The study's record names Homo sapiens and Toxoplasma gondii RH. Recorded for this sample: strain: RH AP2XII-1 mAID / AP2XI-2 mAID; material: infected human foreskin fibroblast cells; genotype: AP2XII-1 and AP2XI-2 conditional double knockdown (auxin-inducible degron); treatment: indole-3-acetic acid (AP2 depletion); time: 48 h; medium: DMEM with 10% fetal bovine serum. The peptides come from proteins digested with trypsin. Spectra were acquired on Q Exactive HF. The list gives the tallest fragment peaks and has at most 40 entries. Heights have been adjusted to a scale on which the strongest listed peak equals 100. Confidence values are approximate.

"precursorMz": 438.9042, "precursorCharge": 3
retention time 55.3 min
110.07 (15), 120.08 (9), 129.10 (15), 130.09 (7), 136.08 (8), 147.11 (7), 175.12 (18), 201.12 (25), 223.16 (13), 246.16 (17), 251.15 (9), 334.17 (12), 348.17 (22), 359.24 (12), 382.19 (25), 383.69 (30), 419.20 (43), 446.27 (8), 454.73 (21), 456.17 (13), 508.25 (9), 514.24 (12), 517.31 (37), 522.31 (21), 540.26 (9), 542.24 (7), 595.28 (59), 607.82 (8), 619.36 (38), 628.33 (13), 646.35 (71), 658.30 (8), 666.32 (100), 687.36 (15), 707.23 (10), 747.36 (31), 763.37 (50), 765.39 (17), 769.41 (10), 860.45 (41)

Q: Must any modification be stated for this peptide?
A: No, there is none to report.

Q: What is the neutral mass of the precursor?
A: Mass (neutral) 1313.691 Da, computed as (m/z − 1.00728) × 3.

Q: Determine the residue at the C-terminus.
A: Lysine, symbol K.

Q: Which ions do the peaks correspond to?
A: imm H 110.07; imm F 120.08; y1-H2O 129.10; y1-NH3 130.09; imm Y 136.08; y1 147.11; a2 223.16; b2 251.15; b6^2+ 348.17; b7^2+ 383.69; b8^2+ 419.20; b9^2+ 454.73; b5-H2O 540.26

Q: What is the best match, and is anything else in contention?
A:
#1 HIYGSHAAAFLK (confidence 0.99)
Probable second peptide in the scan: LPASFDAR (2+), giving y1 175.12; y2 246.16; y4 508.25; y5 595.28; y6 666.32; y7 763.37